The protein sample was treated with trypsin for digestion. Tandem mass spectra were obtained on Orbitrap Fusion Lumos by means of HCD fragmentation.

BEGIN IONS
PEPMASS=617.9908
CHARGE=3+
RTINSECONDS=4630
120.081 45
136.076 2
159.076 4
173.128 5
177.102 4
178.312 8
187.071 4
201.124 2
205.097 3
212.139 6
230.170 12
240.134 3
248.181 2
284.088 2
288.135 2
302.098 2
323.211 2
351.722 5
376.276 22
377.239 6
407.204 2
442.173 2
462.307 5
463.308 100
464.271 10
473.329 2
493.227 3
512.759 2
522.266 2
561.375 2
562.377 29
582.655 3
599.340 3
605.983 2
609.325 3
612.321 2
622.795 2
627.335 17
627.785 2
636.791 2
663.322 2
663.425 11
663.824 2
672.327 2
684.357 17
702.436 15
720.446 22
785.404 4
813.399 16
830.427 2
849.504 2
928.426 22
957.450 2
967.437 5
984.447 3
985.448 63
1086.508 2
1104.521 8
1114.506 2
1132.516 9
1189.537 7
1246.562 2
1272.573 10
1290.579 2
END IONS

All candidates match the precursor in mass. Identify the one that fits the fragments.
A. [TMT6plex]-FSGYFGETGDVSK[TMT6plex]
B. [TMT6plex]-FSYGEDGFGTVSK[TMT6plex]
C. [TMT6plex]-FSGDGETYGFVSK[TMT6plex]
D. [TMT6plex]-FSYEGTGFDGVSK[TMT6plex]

Selected: B, [TMT6plex]-FSYGEDGFGTVSK[TMT6plex]. Matches (b and y ions) = 7 for A, 15 for B, 7 for C and 8 for D.

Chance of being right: 99%
Assigned peaks:
* 120.081 = immonium F
* 136.076 = immonium Y
* 159.076 = internal GT
* 173.128 = internal TV-CO
* 177.102 = internal GF-CO
* 187.071 = internal GE
* 201.124 = internal TV
* 205.097 = internal GF
* 230.170 = whole tag
* 284.088 = internal GED-H2O
* 302.098 = internal GED
* 323.211 = y4-H2O++
* 351.722 = y5-H2O++
* 376.276 = y1+
* 377.239 = b1+
* 463.308 = y2+
* 464.271 = b2+
* 562.377 = y3+
* 599.340 = a3+
* 609.325 = b3-H2O+
* 612.321 = parent-NH3+++
* 627.335 = b3+
* 663.425 = y4+
* 684.357 = b4+
* 702.436 = y5-H2O+
* 720.446 = y5+
* 785.404 = a5+
* 813.399 = b5+
* 849.504 = y6-H2O+
* 928.426 = b6+
* 957.450 = a7+
* 967.437 = b7-H2O+
* 985.448 = b7+
* 1104.521 = a8+
* 1114.506 = b8-H2O+
* 1132.516 = b8+
* 1189.537 = b9+
* 1272.573 = b10-H2O+
* 1290.579 = b10+